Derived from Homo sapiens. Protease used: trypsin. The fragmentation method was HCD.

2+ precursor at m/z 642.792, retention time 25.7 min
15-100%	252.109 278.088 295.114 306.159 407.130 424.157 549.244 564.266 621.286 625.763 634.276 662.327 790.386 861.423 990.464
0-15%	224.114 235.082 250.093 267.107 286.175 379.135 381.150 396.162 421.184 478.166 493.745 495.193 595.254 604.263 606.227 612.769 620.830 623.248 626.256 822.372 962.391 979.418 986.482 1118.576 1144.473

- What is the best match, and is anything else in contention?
  (carb)-NHEAQIQDMR, 99%

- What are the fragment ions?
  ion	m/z
y2	306.159
y3	421.184
y4	549.244
y5	662.327
y6	790.386
y7	861.423
y8	990.464
y9 2+	564.266
b2	295.114
b3	424.157
b4	495.193
b5	623.248
b8	979.418
b2-NH3	278.088
b3-NH3	407.130
b4-NH3	478.166
b5-NH3	606.227
b8-NH3	962.391
a3	396.162
a5	595.254
p-NH3 2+	634.276
int(HE)	267.107

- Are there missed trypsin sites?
  None present.

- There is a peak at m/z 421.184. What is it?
  The ion at m/z 421.184 is y3, corresponding to the last 3 residues (DMR), charge 1+.